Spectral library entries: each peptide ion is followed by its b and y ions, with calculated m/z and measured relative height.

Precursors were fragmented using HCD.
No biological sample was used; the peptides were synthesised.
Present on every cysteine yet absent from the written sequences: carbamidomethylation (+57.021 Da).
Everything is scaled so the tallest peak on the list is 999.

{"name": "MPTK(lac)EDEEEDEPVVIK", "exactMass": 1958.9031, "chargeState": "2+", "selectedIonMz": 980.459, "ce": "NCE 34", "peaks": [
  {"x": 147.113, "rel": 870, "assignment": "y1"},
  {"x": 260.197, "rel": 654, "assignment": "y2"},
  {"x": 330.148, "rel": 327, "assignment": "b3"},
  {"x": 359.265, "rel": 603, "assignment": "y3"},
  {"x": 530.264, "rel": 316, "assignment": "b4"},
  {"x": 555.386, "rel": 999, "assignment": "y5"},
  {"x": 659.307, "rel": 350, "assignment": "b5"},
  {"x": 684.429, "rel": 291, "assignment": "y6"},
  {"x": 799.456, "rel": 154, "assignment": "y7"},
  {"x": 903.376, "rel": 277, "assignment": "b7"},
  {"x": 1032.419, "rel": 281, "assignment": "b8"},
  {"x": 1057.541, "rel": 262, "assignment": "y9"},
  {"x": 1276.489, "rel": 370, "assignment": "b10"},
  {"x": 1301.611, "rel": 391, "assignment": "y11"},
  {"x": 1405.531, "rel": 685, "assignment": "b11"},
  {"x": 1430.653, "rel": 471, "assignment": "y12"}
]}

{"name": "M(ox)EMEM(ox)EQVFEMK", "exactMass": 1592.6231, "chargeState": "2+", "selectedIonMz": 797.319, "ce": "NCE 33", "peaks": [
  {"x": 147.113, "rel": 958, "assignment": "y1"},
  {"x": 277.085, "rel": 999, "assignment": "b2"},
  {"x": 278.153, "rel": 754, "assignment": "y2"},
  {"x": 407.196, "rel": 350, "assignment": "y3"},
  {"x": 408.126, "rel": 618, "assignment": "b3"},
  {"x": 554.264, "rel": 760, "assignment": "y4"},
  {"x": 653.333, "rel": 354, "assignment": "y5"},
  {"x": 910.434, "rel": 247, "assignment": "y7"},
  {"x": 1057.469, "rel": 265, "assignment": "y8"},
  {"x": 1186.512, "rel": 205, "assignment": "y9"},
  {"x": 1317.552, "rel": 200, "assignment": "y10"}
]}

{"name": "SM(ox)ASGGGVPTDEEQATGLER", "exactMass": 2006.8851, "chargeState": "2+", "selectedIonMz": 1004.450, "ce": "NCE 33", "peaks": [
  {"x": 175.119, "rel": 194, "assignment": "y1"},
  {"x": 235.075, "rel": 132, "assignment": "b2"},
  {"x": 304.162, "rel": 19, "assignment": "y2"},
  {"x": 306.112, "rel": 63, "assignment": "b3"},
  {"x": 393.144, "rel": 39, "assignment": "b4"},
  {"x": 417.246, "rel": 8, "assignment": "y3"},
  {"x": 450.165, "rel": 12, "assignment": "b5"},
  {"x": 474.267, "rel": 48, "assignment": "y4"},
  {"x": 507.187, "rel": 7, "assignment": "b6"},
  {"x": 564.208, "rel": 40, "assignment": "b7"},
  {"x": 575.315, "rel": 39, "assignment": "y5"},
  {"x": 646.352, "rel": 55, "assignment": "y6"},
  {"x": 663.277, "rel": 45, "assignment": "b8"},
  {"x": 673.315, "rel": 28, "assignment": "y12++"},
  {"x": 774.410, "rel": 49, "assignment": "y7"},
  {"x": 903.453, "rel": 46, "assignment": "y8"},
  {"x": 1032.496, "rel": 99, "assignment": "y9"},
  {"x": 1147.523, "rel": 54, "assignment": "y10"},
  {"x": 1248.570, "rel": 32, "assignment": "y11"},
  {"x": 1345.623, "rel": 999, "assignment": "y12"},
  {"x": 1444.691, "rel": 38, "assignment": "y13"},
  {"x": 1501.713, "rel": 48, "assignment": "y14"},
  {"x": 1558.734, "rel": 36, "assignment": "y15"},
  {"x": 1615.756, "rel": 65, "assignment": "y16"},
  {"x": 1702.788, "rel": 35, "assignment": "y17"},
  {"x": 1704.738, "rel": 9, "assignment": "b18"},
  {"x": 1773.825, "rel": 21, "assignment": "y18"}
]}

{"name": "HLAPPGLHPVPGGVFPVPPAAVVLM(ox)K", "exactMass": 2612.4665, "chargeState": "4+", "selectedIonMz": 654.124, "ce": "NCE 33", "peaks": [
  {"x": 147.113, "rel": 143, "assignment": "y1"},
  {"x": 251.150, "rel": 369, "assignment": "b2"},
  {"x": 294.148, "rel": 51, "assignment": "y2"},
  {"x": 322.187, "rel": 144, "assignment": "b3"},
  {"x": 407.232, "rel": 41, "assignment": "y3"},
  {"x": 422.752, "rel": 183, "assignment": "y8++"},
  {"x": 471.278, "rel": 999, "assignment": "y9++"},
  {"x": 510.293, "rel": 165, "assignment": "b10++"},
  {"x": 587.330, "rel": 40, "assignment": "b12++"},
  {"x": 615.841, "rel": 247, "assignment": "b13++"},
  {"x": 665.375, "rel": 733, "assignment": "b14++"},
  {"x": 676.406, "rel": 59, "assignment": "y6"},
  {"x": 686.398, "rel": 52, "assignment": "b7"},
  {"x": 738.909, "rel": 679, "assignment": "b15++"},
  {"x": 747.443, "rel": 57, "assignment": "y7"},
  {"x": 787.436, "rel": 89, "assignment": "b16++"},
  {"x": 823.457, "rel": 142, "assignment": "b8"},
  {"x": 844.496, "rel": 199, "assignment": "y8"},
  {"x": 941.549, "rel": 630, "assignment": "y9"},
  {"x": 1019.578, "rel": 209, "assignment": "b10"},
  {"x": 1476.811, "rel": 47, "assignment": "b15"}
]}

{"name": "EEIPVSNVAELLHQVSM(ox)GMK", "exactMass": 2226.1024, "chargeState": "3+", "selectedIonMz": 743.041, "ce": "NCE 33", "peaks": [
  {"x": 147.113, "rel": 77, "assignment": "y1"},
  {"x": 259.092, "rel": 999, "assignment": "b2"},
  {"x": 278.153, "rel": 13, "assignment": "y2"},
  {"x": 335.175, "rel": 63, "assignment": "y3"},
  {"x": 372.177, "rel": 44, "assignment": "b3"},
  {"x": 467.218, "rel": 51, "assignment": "y8++"},
  {"x": 482.210, "rel": 37, "assignment": "y4"},
  {"x": 523.760, "rel": 16, "assignment": "y9++"},
  {"x": 569.242, "rel": 113, "assignment": "y5"},
  {"x": 580.302, "rel": 25, "assignment": "y10++"},
  {"x": 644.823, "rel": 18, "assignment": "y11++"},
  {"x": 668.311, "rel": 78, "assignment": "y6"},
  {"x": 680.342, "rel": 117, "assignment": "y12++"},
  {"x": 729.876, "rel": 52, "assignment": "y13++"},
  {"x": 786.897, "rel": 58, "assignment": "y14++"},
  {"x": 796.369, "rel": 113, "assignment": "y7"},
  {"x": 830.413, "rel": 495, "assignment": "y15++"},
  {"x": 873.457, "rel": 8, "assignment": "b16++"},
  {"x": 879.948, "rel": 130, "assignment": "y16++"},
  {"x": 928.474, "rel": 635, "assignment": "y17++"},
  {"x": 933.428, "rel": 229, "assignment": "y8"},
  {"x": 985.016, "rel": 31, "assignment": "y18++"},
  {"x": 1046.512, "rel": 120, "assignment": "y9"},
  {"x": 1068.521, "rel": 8, "assignment": "b10"},
  {"x": 1159.596, "rel": 88, "assignment": "y10"},
  {"x": 1288.639, "rel": 85, "assignment": "y11"},
  {"x": 1359.676, "rel": 174, "assignment": "y12"},
  {"x": 1458.744, "rel": 27, "assignment": "y13"},
  {"x": 1572.787, "rel": 14, "assignment": "y14"},
  {"x": 1659.819, "rel": 27, "assignment": "y15"}
]}

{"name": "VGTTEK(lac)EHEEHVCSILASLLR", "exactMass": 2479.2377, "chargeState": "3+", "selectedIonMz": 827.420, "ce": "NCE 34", "peaks": [
  {"x": 157.097, "rel": 303, "assignment": "b2"},
  {"x": 175.119, "rel": 999, "assignment": "y1"},
  {"x": 258.145, "rel": 261, "assignment": "b3"},
  {"x": 288.203, "rel": 231, "assignment": "y2"},
  {"x": 488.319, "rel": 210, "assignment": "y4"},
  {"x": 559.356, "rel": 502, "assignment": "y5"},
  {"x": 672.440, "rel": 769, "assignment": "y6"},
  {"x": 675.302, "rel": 445, "assignment": "b11++"},
  {"x": 724.836, "rel": 140, "assignment": "b12++"},
  {"x": 785.524, "rel": 223, "assignment": "y7"},
  {"x": 872.556, "rel": 764, "assignment": "y8"},
  {"x": 954.453, "rel": 121, "assignment": "b8"},
  {"x": 1191.092, "rel": 245, "assignment": "y20++"},
  {"x": 1212.538, "rel": 280, "assignment": "b10"},
  {"x": 1349.597, "rel": 131, "assignment": "b11"}
]}

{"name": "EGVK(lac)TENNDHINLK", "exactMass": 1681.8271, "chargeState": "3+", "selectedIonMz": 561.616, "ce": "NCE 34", "peaks": [
  {"x": 147.113, "rel": 546, "assignment": "y1"},
  {"x": 187.071, "rel": 379, "assignment": "b2"},
  {"x": 244.166, "rel": 343, "assignment": "y4++"},
  {"x": 260.197, "rel": 264, "assignment": "y2"},
  {"x": 286.140, "rel": 60, "assignment": "b3"},
  {"x": 294.155, "rel": 19, "assignment": "b5++"},
  {"x": 312.695, "rel": 87, "assignment": "y5++"},
  {"x": 370.208, "rel": 28, "assignment": "y6++"},
  {"x": 374.240, "rel": 504, "assignment": "y3"},
  {"x": 427.230, "rel": 88, "assignment": "y7++"},
  {"x": 484.251, "rel": 403, "assignment": "y8++"},
  {"x": 487.324, "rel": 337, "assignment": "y4"},
  {"x": 548.773, "rel": 292, "assignment": "y9++"},
  {"x": 599.297, "rel": 999, "assignment": "y10++"},
  {"x": 624.383, "rel": 375, "assignment": "y5"},
  {"x": 699.355, "rel": 430, "assignment": "y11++"},
  {"x": 739.410, "rel": 195, "assignment": "y6"},
  {"x": 748.889, "rel": 17, "assignment": "y12++"},
  {"x": 777.400, "rel": 22, "assignment": "y13++"},
  {"x": 853.453, "rel": 256, "assignment": "y7"},
  {"x": 967.496, "rel": 541, "assignment": "y8"},
  {"x": 1096.538, "rel": 218, "assignment": "y9"},
  {"x": 1197.586, "rel": 276, "assignment": "y10"}
]}

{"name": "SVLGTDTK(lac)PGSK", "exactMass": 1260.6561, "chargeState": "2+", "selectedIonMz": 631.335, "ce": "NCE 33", "peaks": [
  {"x": 147.113, "rel": 97, "assignment": "y1"},
  {"x": 187.108, "rel": 471, "assignment": "b2"},
  {"x": 234.145, "rel": 49, "assignment": "y2"},
  {"x": 291.166, "rel": 107, "assignment": "y3"},
  {"x": 300.192, "rel": 44, "assignment": "b3"},
  {"x": 345.195, "rel": 10, "assignment": "y6++"},
  {"x": 357.213, "rel": 14, "assignment": "b4"},
  {"x": 388.219, "rel": 999, "assignment": "y4"},
  {"x": 453.232, "rel": 16, "assignment": "y8++"},
  {"x": 458.261, "rel": 10, "assignment": "b5"},
  {"x": 538.285, "rel": 14, "assignment": "y10++"},
  {"x": 588.335, "rel": 96, "assignment": "y5"},
  {"x": 689.383, "rel": 147, "assignment": "y6"},
  {"x": 804.410, "rel": 142, "assignment": "y7"},
  {"x": 905.457, "rel": 169, "assignment": "y8"},
  {"x": 962.479, "rel": 564, "assignment": "y9"},
  {"x": 971.504, "rel": 32, "assignment": "b9"},
  {"x": 1075.563, "rel": 255, "assignment": "y10"}
]}

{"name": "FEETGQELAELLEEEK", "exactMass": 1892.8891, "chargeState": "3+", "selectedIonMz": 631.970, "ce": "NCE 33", "peaks": [
  {"x": 147.113, "rel": 270, "assignment": "y1"},
  {"x": 276.155, "rel": 238, "assignment": "y2"},
  {"x": 277.118, "rel": 386, "assignment": "b2"},
  {"x": 324.166, "rel": 38, "assignment": "y5++"},
  {"x": 405.198, "rel": 177, "assignment": "y3"},
  {"x": 406.161, "rel": 155, "assignment": "b3"},
  {"x": 507.209, "rel": 163, "assignment": "b4"},
  {"x": 534.241, "rel": 509, "assignment": "y4"},
  {"x": 564.230, "rel": 67, "assignment": "b5"},
  {"x": 647.325, "rel": 694, "assignment": "y5"},
  {"x": 692.289, "rel": 156, "assignment": "b6"},
  {"x": 760.409, "rel": 519, "assignment": "y6"},
  {"x": 821.331, "rel": 518, "assignment": "b7"},
  {"x": 889.451, "rel": 565, "assignment": "y7"},
  {"x": 934.415, "rel": 127, "assignment": "b8"},
  {"x": 960.488, "rel": 999, "assignment": "y8"},
  {"x": 1005.452, "rel": 53, "assignment": "b9"},
  {"x": 1073.573, "rel": 106, "assignment": "y9"},
  {"x": 1134.495, "rel": 59, "assignment": "b10"},
  {"x": 1202.615, "rel": 70, "assignment": "y10"}
]}